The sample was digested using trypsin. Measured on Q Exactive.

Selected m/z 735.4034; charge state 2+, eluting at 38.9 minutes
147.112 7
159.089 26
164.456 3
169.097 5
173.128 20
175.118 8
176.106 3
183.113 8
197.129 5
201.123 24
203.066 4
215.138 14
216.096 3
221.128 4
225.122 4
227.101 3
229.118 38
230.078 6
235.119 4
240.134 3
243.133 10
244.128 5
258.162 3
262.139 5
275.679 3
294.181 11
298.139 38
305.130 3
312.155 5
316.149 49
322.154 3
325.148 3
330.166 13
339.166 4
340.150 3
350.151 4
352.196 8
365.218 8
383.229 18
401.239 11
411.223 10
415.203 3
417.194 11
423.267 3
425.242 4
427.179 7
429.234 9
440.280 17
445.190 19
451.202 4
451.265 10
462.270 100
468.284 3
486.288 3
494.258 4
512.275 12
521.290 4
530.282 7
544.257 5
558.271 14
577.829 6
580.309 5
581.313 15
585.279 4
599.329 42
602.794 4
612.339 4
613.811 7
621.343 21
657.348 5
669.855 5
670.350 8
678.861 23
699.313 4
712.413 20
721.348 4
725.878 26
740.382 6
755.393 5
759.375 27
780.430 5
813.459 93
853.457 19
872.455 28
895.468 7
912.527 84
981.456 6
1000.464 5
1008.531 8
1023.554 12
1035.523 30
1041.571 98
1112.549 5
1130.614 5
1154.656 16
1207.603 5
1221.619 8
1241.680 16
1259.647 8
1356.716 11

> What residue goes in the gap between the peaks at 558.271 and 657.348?
Gap 99.077: valine (V), residue mass 99.068.

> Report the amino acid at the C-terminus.
Lysine (K).

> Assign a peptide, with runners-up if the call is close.
LDSLEVTIHPAFK
Probability: 0.99
Also possible: none in contention

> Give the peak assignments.
147.112 (y1), 169.097 (int(PA)), 197.129 (int(TI-18)), 201.123 (a2), 203.066 (int(DS)), 215.138 (int(TI)), 225.122 (int(LE-18)), 229.118 (b2), 235.119 (int(HP)), 243.133 (int(LE)), 294.181 (y2), 298.139 (b3-18), 312.155 (int(SLE-18)), 316.149 (b3), 330.166 (int(SLE)), 352.196 (int(TIH)), 365.218 (y3), 401.239 (a4), 411.223 (b4-18), 429.234 (b4), 445.190 (int(DSLE)), 451.265 (int(VTIH)), 462.270 (y4), 521.290 (y9^2), 530.282 (a5), 558.271 (b5), 577.829 (y10^2), 599.329 (y5), 612.339 (y11-18^2), 621.343 (y11^2), 657.348 (b6), 669.855 (y12-18^2), 670.350 (y12-17^2), 678.861 (y12^2), 712.413 (y6), 740.382 (b7-18), 813.459 (y7), 853.457 (b8-18), 912.527 (y8), 1008.531 (b9), 1023.554 (y9-18), 1041.571 (y9), 1154.656 (y10), 1241.680 (y11), 1356.716 (y12)

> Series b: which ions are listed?
b2, b3, b4, b5, b6 and b9.

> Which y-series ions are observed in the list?
y1, y2, y3, y4, y5, y6, y7, y8, y9, y10, y11 and y12.

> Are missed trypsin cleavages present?
None present.

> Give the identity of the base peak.
That peak, m/z 462.270, is y4: the last 4 residues (PAFK), charge 1+.